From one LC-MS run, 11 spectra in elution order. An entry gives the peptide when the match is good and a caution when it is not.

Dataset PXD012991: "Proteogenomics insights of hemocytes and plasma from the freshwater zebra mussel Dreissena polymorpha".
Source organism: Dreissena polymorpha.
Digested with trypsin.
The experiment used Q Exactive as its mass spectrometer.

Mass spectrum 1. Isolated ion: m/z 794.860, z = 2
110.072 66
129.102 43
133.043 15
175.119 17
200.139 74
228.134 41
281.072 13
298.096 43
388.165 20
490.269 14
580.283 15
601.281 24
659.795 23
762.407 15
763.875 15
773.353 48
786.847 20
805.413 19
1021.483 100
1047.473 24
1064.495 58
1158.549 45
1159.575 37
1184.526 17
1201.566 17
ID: NIC[Carbamidomethyl]HGSDSVESGK[Carbamyl]R (prob. 0.35)
Assigned peaks:
110.072 66 immonium H
129.102 43 n/a
133.043 15 immonium C(cam)
175.119 17 y(1)
200.139 74 a(2)
228.134 41 b(2)
281.072 13 n/a
298.096 43 internal C[Carbamidomethyl]H
388.165 20 b(3)
490.269 14 y(4)
580.283 15 n/a
601.281 24 y(11)^2+
659.795 23 n/a
762.407 15 n/a
763.875 15 n/a
773.353 48 n/a
786.847 20 n/a
805.413 19 y(7)
1021.483 100 n/a
1047.473 24 y(10)-NH3
1064.495 58 y(10)
1158.549 45 n/a
1159.575 37 n/a
1184.526 17 y(11)-NH3
1201.566 17 n/a

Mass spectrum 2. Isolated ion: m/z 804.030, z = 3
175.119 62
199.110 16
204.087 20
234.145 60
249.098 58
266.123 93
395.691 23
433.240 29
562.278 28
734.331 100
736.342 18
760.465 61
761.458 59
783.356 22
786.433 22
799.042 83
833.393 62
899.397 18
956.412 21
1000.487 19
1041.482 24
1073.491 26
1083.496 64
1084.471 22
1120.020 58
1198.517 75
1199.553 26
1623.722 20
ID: no confident match

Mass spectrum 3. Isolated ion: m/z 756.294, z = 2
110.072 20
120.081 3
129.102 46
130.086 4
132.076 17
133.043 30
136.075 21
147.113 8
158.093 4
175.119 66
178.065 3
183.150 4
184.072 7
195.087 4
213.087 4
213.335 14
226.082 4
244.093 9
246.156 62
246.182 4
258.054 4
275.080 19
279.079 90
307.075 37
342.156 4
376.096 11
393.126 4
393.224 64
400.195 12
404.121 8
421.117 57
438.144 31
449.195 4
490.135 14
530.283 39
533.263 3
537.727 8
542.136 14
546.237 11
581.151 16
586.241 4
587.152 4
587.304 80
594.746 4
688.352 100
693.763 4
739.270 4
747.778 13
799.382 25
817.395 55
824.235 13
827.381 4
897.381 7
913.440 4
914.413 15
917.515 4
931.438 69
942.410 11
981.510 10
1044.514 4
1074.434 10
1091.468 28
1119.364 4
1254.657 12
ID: C[Carbamidomethyl]YN[Ammonia-loss]C[Carbamidomethyl]NETGHFAR (prob. 0.70)
Assigned peaks:
110.072 20 immonium H
120.081 3 immonium F
129.102 46 n/a
130.086 4 n/a
132.076 17 n/a
133.043 30 a(1)
136.075 21 immonium Y
147.113 8 n/a
158.093 4 y(1)-NH3
175.119 66 y(1)
178.065 3 n/a
183.150 4 n/a
184.072 7 n/a
195.087 4 internal GH
213.087 4 n/a
213.335 14 n/a
226.082 4 internal NE-H2O
244.093 9 internal NE
246.156 62 y(2)
246.182 4 n/a
258.054 4 internal N[Ammonia-loss]C[Carbamidomethyl]
275.080 19 internal C[Carbamidomethyl]N
279.079 90 n/a
307.075 37 n/a
342.156 4 internal GHF
376.096 11 n/a
393.126 4 a(3)
393.224 64 y(3)
400.195 12 y(7)-H2O^2+
404.121 8 internal C[Carbamidomethyl]NE
421.117 57 b(3)
438.144 31 n/a
449.195 4 n/a
490.135 14 n/a
530.283 39 y(4)
533.263 3 n/a
537.727 8 y(9)-NH3^2+
542.136 14 n/a
546.237 11 y(9)^2+
581.151 16 b(4)
586.241 4 n/a
587.152 4 n/a
587.304 80 y(5)
594.746 4 y(10)^2+
688.352 100 y(6)
693.763 4 n/a
739.270 4 n/a
747.778 13 precursor-NH3^2+
799.382 25 y(7)-H2O
817.395 55 y(7)
824.235 13 b(6)
827.381 4 n/a
897.381 7 n/a
913.440 4 n/a
914.413 15 y(8)-NH3
917.515 4 n/a
931.438 69 y(8)
942.410 11 n/a
981.510 10 n/a
1044.514 4 n/a
1074.434 10 y(9)-NH3
1091.468 28 y(9)
1119.364 4 b(9)
1254.657 12 n/a

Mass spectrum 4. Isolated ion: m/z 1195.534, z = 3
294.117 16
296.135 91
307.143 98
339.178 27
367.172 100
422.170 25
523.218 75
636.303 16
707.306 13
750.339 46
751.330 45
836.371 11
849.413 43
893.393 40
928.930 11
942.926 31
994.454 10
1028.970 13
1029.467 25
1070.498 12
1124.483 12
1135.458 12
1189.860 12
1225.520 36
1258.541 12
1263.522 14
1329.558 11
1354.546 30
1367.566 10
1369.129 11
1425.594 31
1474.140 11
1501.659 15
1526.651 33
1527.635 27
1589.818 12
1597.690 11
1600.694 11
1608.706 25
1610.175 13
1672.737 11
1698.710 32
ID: THGAPQDEERHAGDLGNVTATAETC[Carbamidomethyl]DVNITDC[Carbamidomethyl]K with an M+2 precursor (prob. 0.99)
Modified residues: carbamidomethylation on C25 and carbamidomethylation on C32 | Elemental formula: C143H228N46O58S2 | Explained intensity: 86% | Protein match: Superoxide dismutase [Cu-Zn] (DPMN_042836, A0A9D4CZC2) | Species: Dreissena polymorpha
Assigned peaks:
294.117 16 n/a
296.135 91 b(3)
307.143 98 y(2)
339.178 27 a(4)
367.172 100 b(4)
422.170 25 y(3)
523.218 75 y(4)
636.303 16 y(5)
707.306 13 b(7)
750.339 46 y(6)
751.330 45 b(14)^2+
836.371 11 b(16)^2+
849.413 43 y(7)
893.393 40 b(17)^2+
928.930 11 n/a
942.926 31 b(18)^2+
994.454 10 n/a
1028.970 13 b(20)^2+
1029.467 25 b(20)^2+ isotope
1070.498 12 b(21)-H2O^2+
1124.483 12 y(9)
1135.458 12 n/a
1189.860 12 n/a
1225.520 36 y(10)
1258.541 12 b(11)
1263.522 14 n/a
1329.558 11 n/a
1354.546 30 y(11)
1367.566 10 b(26)^2+
1369.129 11 n/a
1425.594 31 y(12)
1474.140 11 b(28)^2+
1501.659 15 b(14)
1526.651 33 y(13)
1527.635 27 n/a
1589.818 12 n/a
1597.690 11 y(14)
1600.694 11 n/a
1608.706 25 y(29)^2+
1610.175 13 n/a
1672.737 11 y(31)^2+
1698.710 32 y(15)

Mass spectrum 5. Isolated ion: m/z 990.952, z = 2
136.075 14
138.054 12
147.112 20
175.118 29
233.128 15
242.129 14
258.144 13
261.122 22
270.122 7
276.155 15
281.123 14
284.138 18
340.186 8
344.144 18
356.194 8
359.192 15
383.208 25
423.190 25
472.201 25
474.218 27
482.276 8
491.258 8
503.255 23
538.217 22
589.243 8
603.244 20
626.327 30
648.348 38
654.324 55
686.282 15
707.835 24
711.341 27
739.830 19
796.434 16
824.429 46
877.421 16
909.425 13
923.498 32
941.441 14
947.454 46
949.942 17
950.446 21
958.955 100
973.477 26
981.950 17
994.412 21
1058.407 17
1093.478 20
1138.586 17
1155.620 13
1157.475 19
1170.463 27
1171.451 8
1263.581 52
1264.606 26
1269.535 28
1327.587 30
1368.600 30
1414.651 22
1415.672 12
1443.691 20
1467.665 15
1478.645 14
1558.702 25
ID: YPIEHGIITDWDDM[Oxidation]EK with an M+3 precursor (prob. 0.80)
Assigned peaks:
136.075 14 immonium Y
138.054 12 n/a
147.112 20 y(1)
175.118 29 n/a
233.128 15 a(2)
242.129 14 n/a
258.144 13 y(2)-H2O
261.122 22 b(2)
270.122 7 n/a
276.155 15 y(2)
281.123 14 n/a
284.138 18 n/a
340.186 8 internal PIE
344.144 18 n/a
356.194 8 b(3)-H2O
359.192 15 y(3)-CH4SO
383.208 25 n/a
423.190 25 y(3)
472.201 25 n/a
474.218 27 y(4)-CH4SO
482.276 8 n/a
491.258 8 n/a
503.255 23 n/a
538.217 22 y(4)
589.243 8 y(5)-CH4SO
603.244 20 n/a
626.327 30 n/a
648.348 38 n/a
654.324 55 b(11)-H2O^2+
686.282 15 n/a
707.835 24 n/a
711.341 27 n/a
739.830 19 n/a
796.434 16 n/a
824.429 46 n/a
877.421 16 n/a
909.425 13 n/a
923.498 32 b(8)
941.441 14 n/a
947.454 46 n/a
949.942 17 n/a
950.446 21 n/a
958.955 100 n/a
973.477 26 n/a
981.950 17 n/a
994.412 21 n/a
1058.407 17 n/a
1093.478 20 n/a
1138.586 17 n/a
1155.620 13 n/a
1157.475 19 n/a
1170.463 27 n/a
1171.451 8 n/a
1263.581 52 n/a
1264.606 26 n/a
1269.535 28 n/a
1327.587 30 n/a
1368.600 30 n/a
1414.651 22 n/a
1415.672 12 n/a
1443.691 20 n/a
1467.665 15 n/a
1478.645 14 n/a
1558.702 25 n/a

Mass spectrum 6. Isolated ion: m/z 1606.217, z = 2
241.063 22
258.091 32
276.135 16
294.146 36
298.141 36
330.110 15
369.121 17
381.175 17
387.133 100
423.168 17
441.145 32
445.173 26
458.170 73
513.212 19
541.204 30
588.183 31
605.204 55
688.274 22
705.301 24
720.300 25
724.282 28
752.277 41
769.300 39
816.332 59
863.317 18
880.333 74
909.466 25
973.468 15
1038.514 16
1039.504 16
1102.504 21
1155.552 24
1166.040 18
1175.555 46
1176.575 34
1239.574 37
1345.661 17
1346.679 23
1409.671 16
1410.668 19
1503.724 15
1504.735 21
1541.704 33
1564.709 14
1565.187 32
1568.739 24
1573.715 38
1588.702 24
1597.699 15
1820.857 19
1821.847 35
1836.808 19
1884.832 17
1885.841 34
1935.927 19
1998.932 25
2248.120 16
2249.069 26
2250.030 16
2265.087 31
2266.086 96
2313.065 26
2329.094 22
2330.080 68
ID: C[Carbamidomethyl]PESMFQPSFLGMESAGIHETTYNSIM[Oxidation]K with an M+3 precursor (prob. 0.90)
Modified residues: carbamidomethylation on C1 and oxidation on M27 | Elemental formula: C138H210N34O46S4 | Explained intensity: 48% | Protein match: Actin (DPMN_146333, A0A9D4F5N1) | Species: Dreissena polymorpha
Assigned peaks:
241.063 22 n/a
258.091 32 b(2)
276.135 16 n/a
294.146 36 y(2)
298.141 36 n/a
330.110 15 n/a
369.121 17 b(3)-H2O
381.175 17 n/a
387.133 100 b(3)
423.168 17 n/a
441.145 32 n/a
445.173 26 internal PESM
458.170 73 n/a
513.212 19 n/a
541.204 30 n/a
588.183 31 n/a
605.204 55 b(5)
688.274 22 n/a
705.301 24 n/a
720.300 25 internal PESMFQ
724.282 28 a(6)
752.277 41 b(6)
769.300 39 n/a
816.332 59 n/a
863.317 18 b(7)-NH3
880.333 74 b(7)
909.466 25 y(8)-CH4SO
973.468 15 y(8)
1038.514 16 y(9)-CH4SO
1039.504 16 n/a
1102.504 21 y(9)
1155.552 24 n/a
1166.040 18 n/a
1175.555 46 n/a
1176.575 34 n/a
1239.574 37 y(10)
1345.661 17 n/a
1346.679 23 n/a
1409.671 16 y(12)
1410.668 19 y(12) isotope
1503.724 15 n/a
1504.735 21 n/a
1541.704 33 n/a
1564.709 14 n/a
1565.187 32 n/a
1568.739 24 n/a
1573.715 38 n/a
1588.702 24 n/a
1597.699 15 n/a
1820.857 19 y(17)-CH4SO
1821.847 35 y(17)-CH4SO isotope
1836.808 19 n/a
1884.832 17 y(17)
1885.841 34 y(17) isotope
1935.927 19 n/a
1998.932 25 n/a
2248.120 16 n/a
2249.069 26 n/a
2250.030 16 n/a
2265.087 31 y(21)-CH4SO
2266.086 96 y(21)-CH4SO isotope
2313.065 26 n/a
2329.094 22 y(21)
2330.080 68 y(21) isotope

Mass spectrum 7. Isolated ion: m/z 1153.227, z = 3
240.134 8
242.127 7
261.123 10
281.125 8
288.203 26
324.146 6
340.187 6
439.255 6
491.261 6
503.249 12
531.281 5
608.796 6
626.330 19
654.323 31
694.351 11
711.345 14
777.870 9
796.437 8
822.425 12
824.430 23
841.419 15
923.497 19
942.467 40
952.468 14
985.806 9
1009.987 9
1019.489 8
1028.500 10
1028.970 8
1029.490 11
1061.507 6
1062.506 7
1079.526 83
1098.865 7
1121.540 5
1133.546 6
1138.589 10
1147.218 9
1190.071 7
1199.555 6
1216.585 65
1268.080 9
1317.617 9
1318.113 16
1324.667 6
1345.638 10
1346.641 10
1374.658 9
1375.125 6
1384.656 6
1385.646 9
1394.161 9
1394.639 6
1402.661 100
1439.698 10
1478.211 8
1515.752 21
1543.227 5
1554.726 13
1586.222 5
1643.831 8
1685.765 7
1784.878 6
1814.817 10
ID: no confident match

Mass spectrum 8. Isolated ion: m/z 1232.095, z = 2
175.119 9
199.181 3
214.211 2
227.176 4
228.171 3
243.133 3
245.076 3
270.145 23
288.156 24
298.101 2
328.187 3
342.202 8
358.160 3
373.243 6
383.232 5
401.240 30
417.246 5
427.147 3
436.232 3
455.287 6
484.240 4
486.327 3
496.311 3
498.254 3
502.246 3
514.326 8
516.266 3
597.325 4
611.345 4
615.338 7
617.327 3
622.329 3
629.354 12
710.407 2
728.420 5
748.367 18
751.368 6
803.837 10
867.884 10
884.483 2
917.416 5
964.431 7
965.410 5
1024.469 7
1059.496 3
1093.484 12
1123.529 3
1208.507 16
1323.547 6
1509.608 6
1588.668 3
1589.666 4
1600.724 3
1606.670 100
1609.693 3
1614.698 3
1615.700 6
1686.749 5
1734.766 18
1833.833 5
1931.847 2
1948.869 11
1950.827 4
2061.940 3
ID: SSLLIDVKPWDDETDMAELER with an M+1 precursor (prob. 0.99)
Modified residues: none | Elemental formula: C106H168N26O39S | Explained intensity: 82% | Protein match: Translation elongation factor EF1B beta/delta subunit guanine nucleotide exchange domain-containing protein (DPMN_124029, A0A9D4GVE3) | Species: Dreissena polymorpha
Assigned peaks:
175.119 9 y(1)
199.181 3 internal LL-CO
214.211 2 n/a
227.176 4 internal LL
228.171 3 internal VK
243.133 3 internal EL
245.076 3 internal DE
270.145 23 b(3)-H2O
288.156 24 b(3)
298.101 2 n/a
328.187 3 internal IDV
342.202 8 internal LID
358.160 3 n/a
373.243 6 a(4)
383.232 5 b(4)-H2O
401.240 30 b(4)
417.246 5 y(3)
427.147 3 n/a
436.232 3 n/a
455.287 6 internal LLID
484.240 4 n/a
486.327 3 a(5)
496.311 3 b(5)-H2O
498.254 3 n/a
502.246 3 n/a
514.326 8 b(5)
516.266 3 n/a
597.325 4 n/a
611.345 4 b(6)-H2O
615.338 7 n/a
617.327 3 y(5)
622.329 3 n/a
629.354 12 b(6)
710.407 2 b(7)-H2O
728.420 5 b(7)
748.367 18 y(6)
751.368 6 n/a
803.837 10 y(13)^2+
867.884 10 y(14)^2+
884.483 2 n/a
917.416 5 y(15)^2+
964.431 7 y(8)
965.410 5 n/a
1024.469 7 n/a
1059.496 3 n/a
1093.484 12 y(9)
1123.529 3 n/a
1208.507 16 y(10)
1323.547 6 y(11)
1509.608 6 y(12)
1588.668 3 y(13)-H2O
1589.666 4 y(13)-H2O isotope
1600.724 3 n/a
1606.670 100 y(13)
1609.693 3 n/a
1614.698 3 n/a
1615.700 6 n/a
1686.749 5 n/a
1734.766 18 y(14)
1833.833 5 y(15)
1931.847 2 y(16)-NH3
1948.869 11 y(16)
1950.827 4 n/a
2061.940 3 y(17)

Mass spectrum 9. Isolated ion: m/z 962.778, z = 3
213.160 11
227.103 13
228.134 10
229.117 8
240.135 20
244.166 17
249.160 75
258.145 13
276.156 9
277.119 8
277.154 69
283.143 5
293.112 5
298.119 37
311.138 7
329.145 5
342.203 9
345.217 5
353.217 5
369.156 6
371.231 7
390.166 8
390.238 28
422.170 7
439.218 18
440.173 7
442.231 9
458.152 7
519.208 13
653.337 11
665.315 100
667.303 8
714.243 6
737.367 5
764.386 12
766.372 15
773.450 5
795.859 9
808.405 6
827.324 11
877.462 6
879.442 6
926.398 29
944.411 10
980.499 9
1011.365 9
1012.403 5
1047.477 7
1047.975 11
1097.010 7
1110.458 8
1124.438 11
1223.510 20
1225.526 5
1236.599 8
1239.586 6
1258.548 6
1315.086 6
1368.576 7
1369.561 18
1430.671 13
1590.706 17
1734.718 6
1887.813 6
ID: unidentified

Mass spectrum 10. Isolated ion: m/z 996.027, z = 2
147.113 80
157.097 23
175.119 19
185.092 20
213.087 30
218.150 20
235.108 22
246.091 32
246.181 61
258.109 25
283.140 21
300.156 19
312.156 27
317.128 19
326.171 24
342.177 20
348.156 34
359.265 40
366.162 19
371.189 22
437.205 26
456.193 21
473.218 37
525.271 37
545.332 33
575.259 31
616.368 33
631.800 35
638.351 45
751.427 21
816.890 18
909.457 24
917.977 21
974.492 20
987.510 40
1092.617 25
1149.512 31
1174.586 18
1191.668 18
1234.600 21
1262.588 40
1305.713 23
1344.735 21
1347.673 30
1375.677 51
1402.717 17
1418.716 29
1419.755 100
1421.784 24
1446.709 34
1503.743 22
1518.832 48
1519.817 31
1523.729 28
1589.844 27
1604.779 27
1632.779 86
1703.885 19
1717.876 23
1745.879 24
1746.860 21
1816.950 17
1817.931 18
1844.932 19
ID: not identified

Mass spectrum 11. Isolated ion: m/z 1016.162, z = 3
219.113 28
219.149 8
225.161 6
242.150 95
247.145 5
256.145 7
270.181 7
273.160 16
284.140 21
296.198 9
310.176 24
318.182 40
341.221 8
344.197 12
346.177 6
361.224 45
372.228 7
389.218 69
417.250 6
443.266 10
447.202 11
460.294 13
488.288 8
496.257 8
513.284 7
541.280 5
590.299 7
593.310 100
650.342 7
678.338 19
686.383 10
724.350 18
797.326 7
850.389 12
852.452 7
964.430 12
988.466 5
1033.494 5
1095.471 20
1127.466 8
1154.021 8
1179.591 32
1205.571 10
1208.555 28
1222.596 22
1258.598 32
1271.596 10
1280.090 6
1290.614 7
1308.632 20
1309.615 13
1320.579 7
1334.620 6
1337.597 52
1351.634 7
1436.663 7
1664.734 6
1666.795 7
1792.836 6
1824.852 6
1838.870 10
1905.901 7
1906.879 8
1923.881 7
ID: none found